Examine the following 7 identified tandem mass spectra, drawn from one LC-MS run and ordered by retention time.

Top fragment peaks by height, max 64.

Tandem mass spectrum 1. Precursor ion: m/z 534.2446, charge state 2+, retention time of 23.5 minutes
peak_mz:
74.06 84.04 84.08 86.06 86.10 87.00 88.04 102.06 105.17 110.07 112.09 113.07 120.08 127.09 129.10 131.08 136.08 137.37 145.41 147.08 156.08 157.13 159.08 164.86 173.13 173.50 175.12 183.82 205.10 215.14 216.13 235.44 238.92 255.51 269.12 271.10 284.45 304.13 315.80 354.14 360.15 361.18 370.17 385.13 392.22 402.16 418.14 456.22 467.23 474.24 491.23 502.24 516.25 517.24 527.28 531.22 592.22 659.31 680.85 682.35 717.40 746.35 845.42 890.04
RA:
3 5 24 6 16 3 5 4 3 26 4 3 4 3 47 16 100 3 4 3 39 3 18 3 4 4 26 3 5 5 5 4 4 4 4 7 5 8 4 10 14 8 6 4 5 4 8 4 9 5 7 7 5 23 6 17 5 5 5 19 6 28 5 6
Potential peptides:
1. GTYSKIM(+15.99)DH: 99%
PTMs: oxidation on M7
Molecular formula: C45H70N12O16S
Fragment matches:
| m/z | ion |
|---|---|
| 156.08 | y1 |
| 271.10 | y2 |
| 418.14 | y3 |
| 531.22 | y4 |
| 659.31 | y5 |
| 746.35 | y6 |
| 159.08 | b2 |
| 354.14 | y3-CH4SO |
| 467.23 | y4-CH4SO |
| 682.35 | y6-CH4SO |
| 304.13 | b3-H2O |
| 131.08 | a2 |
| 502.24 | p-CH4SO²⁺ |
| 216.13 | SK internal |
| 74.06 | immonium T |
| 84.08 | immonium K-NH3 |
| 86.10 | immonium L/I |
| 88.04 | immonium D |
| 110.07 | immonium H |
| 136.08 | immonium Y |

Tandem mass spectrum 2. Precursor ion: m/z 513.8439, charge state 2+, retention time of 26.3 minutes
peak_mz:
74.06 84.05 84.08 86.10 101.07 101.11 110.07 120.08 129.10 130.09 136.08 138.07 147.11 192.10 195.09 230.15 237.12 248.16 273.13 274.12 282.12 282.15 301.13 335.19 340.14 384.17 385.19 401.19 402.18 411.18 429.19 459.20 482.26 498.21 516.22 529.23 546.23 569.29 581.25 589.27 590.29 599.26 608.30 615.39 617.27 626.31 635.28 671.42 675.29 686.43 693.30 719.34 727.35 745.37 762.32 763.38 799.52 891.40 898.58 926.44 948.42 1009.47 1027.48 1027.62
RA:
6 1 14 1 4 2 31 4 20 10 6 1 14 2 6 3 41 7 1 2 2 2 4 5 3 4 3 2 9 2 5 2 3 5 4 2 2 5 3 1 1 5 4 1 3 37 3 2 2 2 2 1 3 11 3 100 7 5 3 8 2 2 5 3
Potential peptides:
1. KVLALQARK: 90%
PTMs: none
Molecular formula: C46H87N15O11
Fragment matches:
| m/z | ion |
|---|---|
| 147.11 | y1 |
| 615.39 | y5 |
| 686.43 | y6 |
| 799.52 | y7 |
| 898.58 | y8 |
| 129.10 | y1-H2O |
| 130.09 | y1-NH3 |
| 101.11 | a1 |
| 84.05 | immonium Q-NH3 |
| 84.08 | immonium K-NH3 |
| 86.10 | immonium L/I |
| 101.07 | immonium Q |
Apparently also in the isolation window: TYHGSFSTK (2+), giving y2 248.16, y3 335.19, b3 402.18, b4 459.20, y4 482.26, b5 546.23, y5 569.29, y6 626.31, b6 693.30, y7 763.38, y8 926.44

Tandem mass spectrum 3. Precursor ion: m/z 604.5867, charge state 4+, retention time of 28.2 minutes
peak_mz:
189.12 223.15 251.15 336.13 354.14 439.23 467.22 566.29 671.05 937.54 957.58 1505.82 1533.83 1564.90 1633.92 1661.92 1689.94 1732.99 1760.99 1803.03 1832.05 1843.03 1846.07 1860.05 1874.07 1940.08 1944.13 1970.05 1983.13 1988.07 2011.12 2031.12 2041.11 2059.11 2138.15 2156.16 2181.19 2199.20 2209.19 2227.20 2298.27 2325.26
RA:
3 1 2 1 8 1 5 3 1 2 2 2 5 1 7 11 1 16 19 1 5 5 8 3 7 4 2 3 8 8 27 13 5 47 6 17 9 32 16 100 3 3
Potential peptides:
1. TDHLVKTHTRVSVQRTQAPAVA: 90%
PTMs: none
Molecular formula: C103H175N35O32
Fragment matches:
| m/z | ion |
|---|---|
| 189.12 | y2 |
| 354.14 | b3 |
| 467.22 | b4 |
| 566.29 | b5 |
| 1988.07 | b17 |
| 2059.11 | b18 |
| 2156.16 | b19 |
| 2227.20 | b20 |
| 336.13 | b3-H2O |
| 1970.05 | b17-H2O |
| 2041.11 | b18-H2O |
| 2138.15 | b19-H2O |
| 2209.19 | b20-H2O |
| 439.23 | a4 |
| 2031.12 | a18 |
| 2199.20 | a20 |
| 223.15 | HL-CO internal |
| 251.15 | HL internal |

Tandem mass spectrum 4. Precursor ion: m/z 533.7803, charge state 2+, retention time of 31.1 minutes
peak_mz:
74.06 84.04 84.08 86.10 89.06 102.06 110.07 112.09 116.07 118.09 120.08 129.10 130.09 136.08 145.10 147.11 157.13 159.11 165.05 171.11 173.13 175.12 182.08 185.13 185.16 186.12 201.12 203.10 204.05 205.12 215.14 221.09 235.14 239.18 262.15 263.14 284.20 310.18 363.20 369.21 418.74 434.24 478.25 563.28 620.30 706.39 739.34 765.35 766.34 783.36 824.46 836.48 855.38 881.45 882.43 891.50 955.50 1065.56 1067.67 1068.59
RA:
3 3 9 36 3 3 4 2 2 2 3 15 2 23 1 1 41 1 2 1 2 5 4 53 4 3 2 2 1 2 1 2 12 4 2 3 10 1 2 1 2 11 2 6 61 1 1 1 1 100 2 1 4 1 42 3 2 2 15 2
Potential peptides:
1. ALVYGEATSR: 99%
PTMs: none
Molecular formula: C46H75N13O16
Fragment matches:
| m/z | ion |
|---|---|
| 175.12 | y1 |
| 262.15 | y2 |
| 363.20 | y3 |
| 434.24 | y4 |
| 563.28 | y5 |
| 620.30 | y6 |
| 783.36 | y7 |
| 882.43 | y8 |
| 185.13 | b2 |
| 284.20 | b3 |
| 765.35 | y7-H2O |
| 766.34 | y7-NH3 |
| 157.13 | a2 |
| 221.09 | YG internal |
| 235.14 | VY-CO internal |
| 263.14 | VY internal |
| 74.06 | immonium T |
| 84.04 | immonium E-H2O |
| 86.10 | immonium L/I |
| 102.06 | immonium E |
| 112.09 | immonium R-NH3 |
| 136.08 | immonium Y |

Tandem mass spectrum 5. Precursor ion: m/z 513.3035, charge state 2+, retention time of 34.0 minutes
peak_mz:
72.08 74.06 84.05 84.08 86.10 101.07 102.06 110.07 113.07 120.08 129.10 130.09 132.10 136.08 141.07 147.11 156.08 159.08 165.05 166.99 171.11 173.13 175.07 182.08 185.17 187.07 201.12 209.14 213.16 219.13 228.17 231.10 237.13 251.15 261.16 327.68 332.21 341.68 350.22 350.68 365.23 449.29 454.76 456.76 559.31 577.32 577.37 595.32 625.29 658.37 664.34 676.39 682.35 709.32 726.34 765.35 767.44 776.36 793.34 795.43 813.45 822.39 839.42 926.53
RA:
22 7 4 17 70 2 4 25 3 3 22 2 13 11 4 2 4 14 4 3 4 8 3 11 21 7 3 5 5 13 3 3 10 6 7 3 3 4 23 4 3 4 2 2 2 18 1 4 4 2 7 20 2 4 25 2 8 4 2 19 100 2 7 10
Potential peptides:
1. VLHVKTESL: 99%
PTMs: none
Molecular formula: C46H80N12O14
Fragment matches:
| m/z | ion |
|---|---|
| 132.10 | y1 |
| 219.13 | y2 |
| 577.32 | y5 |
| 676.39 | y6 |
| 813.45 | y7 |
| 926.53 | y8 |
| 213.16 | b2 |
| 350.22 | b3 |
| 449.29 | b4 |
| 201.12 | y2-H2O |
| 559.31 | y5-H2O |
| 658.37 | y6-H2O |
| 795.43 | y7-H2O |
| 454.76 | y8-H2O²⁺ |
| 332.21 | b3-H2O |
| 185.17 | a2 |
| 209.14 | HV-CO internal |
| 228.17 | VK internal |
| 231.10 | TE internal |
| 237.13 | HV internal |
| 251.15 | LH internal |
| 365.23 | HVK internal |
| 72.08 | immonium V |
| 74.06 | immonium T |
| 84.05 | immonium E-H2O |
| 84.08 | immonium K-NH3 |
| 86.10 | immonium L/I |
| 102.06 | immonium E |
| 110.07 | immonium H |

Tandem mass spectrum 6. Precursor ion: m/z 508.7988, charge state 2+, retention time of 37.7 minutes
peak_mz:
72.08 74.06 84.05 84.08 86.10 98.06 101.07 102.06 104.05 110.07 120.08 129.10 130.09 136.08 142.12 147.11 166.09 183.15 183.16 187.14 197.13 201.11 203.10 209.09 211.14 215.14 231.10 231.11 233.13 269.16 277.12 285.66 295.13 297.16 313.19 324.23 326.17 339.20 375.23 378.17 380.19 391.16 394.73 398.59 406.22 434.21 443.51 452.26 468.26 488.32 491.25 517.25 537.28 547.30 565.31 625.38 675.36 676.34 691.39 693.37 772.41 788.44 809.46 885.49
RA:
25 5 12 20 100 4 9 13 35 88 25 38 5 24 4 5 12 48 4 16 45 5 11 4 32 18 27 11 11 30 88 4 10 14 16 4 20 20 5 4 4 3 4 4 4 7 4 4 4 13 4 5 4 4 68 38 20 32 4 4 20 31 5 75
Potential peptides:
1. LPIQPAQHI: 99%
PTMs: none
Molecular formula: C47H77N13O12
Fragment matches:
| m/z | ion |
|---|---|
| 269.16 | y2 |
| 468.26 | y4 |
| 565.31 | y5 |
| 693.37 | y6 |
| 452.26 | y8²⁺ |
| 211.14 | b2 |
| 324.23 | b3 |
| 885.49 | b8 |
| 380.19 | y3-NH3 |
| 676.34 | y6-NH3 |
| 183.15 | a2 |
| 297.16 | QPA internal |
| 339.20 | PIQ internal |
| 434.21 | PAQH internal |
| 84.05 | immonium Q-NH3 |
| 86.10 | immonium L/I |
| 101.07 | immonium Q |
| 110.07 | immonium H |

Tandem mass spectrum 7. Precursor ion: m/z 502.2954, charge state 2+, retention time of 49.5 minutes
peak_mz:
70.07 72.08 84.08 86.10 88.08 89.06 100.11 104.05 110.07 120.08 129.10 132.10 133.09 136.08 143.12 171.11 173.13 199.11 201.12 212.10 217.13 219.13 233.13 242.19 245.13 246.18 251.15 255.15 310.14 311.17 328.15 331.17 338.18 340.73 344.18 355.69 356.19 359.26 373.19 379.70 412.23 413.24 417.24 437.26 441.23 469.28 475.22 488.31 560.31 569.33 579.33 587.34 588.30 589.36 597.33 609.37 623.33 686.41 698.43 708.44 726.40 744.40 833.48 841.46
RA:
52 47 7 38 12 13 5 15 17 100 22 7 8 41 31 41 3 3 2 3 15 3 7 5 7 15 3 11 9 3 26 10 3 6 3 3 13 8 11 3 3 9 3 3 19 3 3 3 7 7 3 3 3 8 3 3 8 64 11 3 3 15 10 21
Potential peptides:
1. VAFPTEIKV: 99%
PTMs: none
Molecular formula: C48H78N10O13
Fragment matches:
| m/z | ion |
|---|---|
| 246.18 | y2 |
| 359.26 | y3 |
| 488.31 | y4 |
| 589.36 | y5 |
| 686.41 | y6 |
| 833.48 | y7 |
| 417.24 | y7²⁺ |
| 171.11 | b2 |
| 143.12 | a2 |
| 199.11 | PT internal |
| 217.13 | FP-CO internal |
| 242.19 | IK internal |
| 245.13 | FP internal |
| 310.14 | PTE-H2O internal |
| 328.15 | PTE internal |
| 344.18 | TEI internal |
| 441.23 | PTEI internal |
| 475.22 | FPTE internal |
| 569.33 | PTEIK internal |
| 70.07 | immonium P |
| 72.08 | immonium V |
| 84.08 | immonium K-NH3 |
| 86.10 | immonium L/I |
| 120.08 | immonium F |

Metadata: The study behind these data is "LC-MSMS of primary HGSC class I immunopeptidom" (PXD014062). The biological source of the sample is Homo sapiens. Conditions of this sample: material: ovarian tumor tissue; clinical group: high-grade serous ovarian carcinoma; extract: MHC class I immunoprecipitated peptides (W6/32). Protease digestion: not performed. Mass spectrometer: Q Exactive HF.